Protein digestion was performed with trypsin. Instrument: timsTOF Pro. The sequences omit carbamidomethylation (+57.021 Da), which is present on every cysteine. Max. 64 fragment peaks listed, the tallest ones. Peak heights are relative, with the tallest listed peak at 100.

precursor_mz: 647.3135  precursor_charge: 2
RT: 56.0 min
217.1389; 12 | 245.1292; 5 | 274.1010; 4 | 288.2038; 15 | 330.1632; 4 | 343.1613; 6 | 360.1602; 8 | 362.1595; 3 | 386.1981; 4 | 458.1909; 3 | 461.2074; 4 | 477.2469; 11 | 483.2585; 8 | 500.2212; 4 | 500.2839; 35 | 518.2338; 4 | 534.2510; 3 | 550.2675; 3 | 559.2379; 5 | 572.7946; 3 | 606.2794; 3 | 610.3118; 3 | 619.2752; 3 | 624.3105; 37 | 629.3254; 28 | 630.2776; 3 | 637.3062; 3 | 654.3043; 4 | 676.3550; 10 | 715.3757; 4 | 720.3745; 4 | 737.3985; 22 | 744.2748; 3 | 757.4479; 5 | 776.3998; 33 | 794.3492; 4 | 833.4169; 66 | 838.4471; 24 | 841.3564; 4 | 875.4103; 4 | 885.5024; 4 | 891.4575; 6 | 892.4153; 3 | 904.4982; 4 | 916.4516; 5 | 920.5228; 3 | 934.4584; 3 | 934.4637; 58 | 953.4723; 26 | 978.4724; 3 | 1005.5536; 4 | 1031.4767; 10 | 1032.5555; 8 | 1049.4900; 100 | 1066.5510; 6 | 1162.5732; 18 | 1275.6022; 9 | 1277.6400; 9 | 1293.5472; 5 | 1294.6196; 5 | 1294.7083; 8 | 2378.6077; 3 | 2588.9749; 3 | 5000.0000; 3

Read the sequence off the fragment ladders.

The precursor is at m/z 647.3135, its charge is 2+, and its neutral mass is 1292.612 Da.

y ladder (C-terminus first), start = water + proton (19.018):
y2 288.2038: +269.1860 = a gap consistent with L/I + R
y4 500.2839: +212.0801 = a gap consistent with D + P
y5 629.3254: +129.0415 = E
y6 776.3998: +147.0744 = F
y7 833.4169: +57.0171 = G
y8 934.4637: +101.0468 = T
y9 1049.4900: +115.0263 = D
y10 1162.5732: +113.0832 = L/I
Last y -> MH+ (whole peptide): 131.05 = M

The b ladder begins at 1.007 (a proton) and is read from the N-terminus:
b2 245.1292: +244.1219 = a gap consistent with F + P, or L/I + M
b3 360.1602: +115.0310 = D
b4 461.2074: +101.0472 = T
b5 518.2338: +57.0264 = G
b7 794.3492: +276.1154 = a gap consistent with E + F

Sequence with mass gaps: MLDTGFE[212.0801][269.1860]. Leu and Ile weigh the same, so both are written L.

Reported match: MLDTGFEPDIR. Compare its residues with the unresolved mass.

212.0801 Da is PD, whose residues add up to 212.080.
269.1860 Da is IR, whose residues add up to 269.185.
Peptide mass: 1292.607 Da (calculated).

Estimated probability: 99%
Interpreted peaks:
y9 1049.4900
y7 833.4169
y8 934.4637
y4 500.2839
y6 776.3998
y5 629.3254
y10 1162.5732
y2 288.2038
a2 217.1389
y9-H2O 1031.4767
b3 360.1602
y4-NH3 483.2585
y8-H2O 916.4516
b2 245.1292
b5-H2O 500.2212
b5 518.2338
b4 461.2074
b7 794.3492
y10-H2O 2+ 572.7946